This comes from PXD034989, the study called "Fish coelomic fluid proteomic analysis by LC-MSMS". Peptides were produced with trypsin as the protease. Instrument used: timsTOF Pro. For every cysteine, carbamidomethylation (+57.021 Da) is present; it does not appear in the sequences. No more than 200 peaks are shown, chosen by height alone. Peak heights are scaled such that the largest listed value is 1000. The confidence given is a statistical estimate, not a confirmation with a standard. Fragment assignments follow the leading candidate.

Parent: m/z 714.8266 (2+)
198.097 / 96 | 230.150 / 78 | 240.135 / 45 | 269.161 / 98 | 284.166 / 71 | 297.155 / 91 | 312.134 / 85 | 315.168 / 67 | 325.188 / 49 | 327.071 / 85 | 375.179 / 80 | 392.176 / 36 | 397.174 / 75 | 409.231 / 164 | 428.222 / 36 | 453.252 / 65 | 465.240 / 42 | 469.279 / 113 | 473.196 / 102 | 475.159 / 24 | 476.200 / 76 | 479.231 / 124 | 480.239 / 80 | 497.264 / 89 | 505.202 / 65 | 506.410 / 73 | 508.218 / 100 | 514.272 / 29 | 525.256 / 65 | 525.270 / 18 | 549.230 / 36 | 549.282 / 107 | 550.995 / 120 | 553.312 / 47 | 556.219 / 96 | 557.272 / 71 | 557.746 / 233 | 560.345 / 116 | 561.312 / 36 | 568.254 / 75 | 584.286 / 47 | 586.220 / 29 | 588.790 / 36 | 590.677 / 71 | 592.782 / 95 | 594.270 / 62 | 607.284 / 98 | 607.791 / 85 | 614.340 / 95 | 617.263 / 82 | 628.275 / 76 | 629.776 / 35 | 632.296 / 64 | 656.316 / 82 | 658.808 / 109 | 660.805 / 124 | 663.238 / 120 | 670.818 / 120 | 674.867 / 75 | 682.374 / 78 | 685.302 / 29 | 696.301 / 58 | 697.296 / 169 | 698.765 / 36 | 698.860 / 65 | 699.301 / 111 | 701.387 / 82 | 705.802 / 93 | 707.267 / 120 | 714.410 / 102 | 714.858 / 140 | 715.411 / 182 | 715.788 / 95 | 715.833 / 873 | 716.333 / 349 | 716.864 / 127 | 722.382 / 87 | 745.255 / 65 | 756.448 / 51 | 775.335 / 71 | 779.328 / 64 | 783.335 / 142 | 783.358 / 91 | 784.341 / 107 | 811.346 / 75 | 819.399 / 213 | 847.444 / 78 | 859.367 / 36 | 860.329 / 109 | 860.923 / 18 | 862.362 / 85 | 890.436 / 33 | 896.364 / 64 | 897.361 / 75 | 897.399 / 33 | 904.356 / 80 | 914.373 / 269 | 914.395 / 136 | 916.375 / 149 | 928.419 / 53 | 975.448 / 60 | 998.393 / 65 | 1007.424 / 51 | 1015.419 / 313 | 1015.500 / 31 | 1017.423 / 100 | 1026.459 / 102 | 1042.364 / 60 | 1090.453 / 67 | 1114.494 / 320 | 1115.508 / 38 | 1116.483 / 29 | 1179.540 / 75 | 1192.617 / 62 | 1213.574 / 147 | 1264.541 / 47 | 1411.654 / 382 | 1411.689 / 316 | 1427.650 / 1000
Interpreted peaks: 409.231: y3 +HPR, 696.301: y6 +GDD, 783.335: y7 +S, 392.176: y7(2+), 914.373: y8 +M, 1015.419: y9 +T, 508.218: y9(2+), 1114.494: y10 +V, 557.746: y10(2+), 1213.574: y11 +V, 607.284: y11(2+), 315.168: b3 +NTV, 896.364: y8-H2O, 897.361: y8-NH3, 998.393: y9-NH3, 549.230: y10-NH3(2+), 297.155: b3-H2O, 497.264: b5-H2O, 607.791: y11(2+) M+1, 784.341: y7 M+1
Peptide: NTVVTMSGDDHPR (prob. 0.99)
Chemical formula: C57H93N19O22S
Intensity explained: 20%
Bonds covered: 7 of 12
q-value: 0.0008
Order not shown by the fragments: N1-T2, G8-D10, H11-R13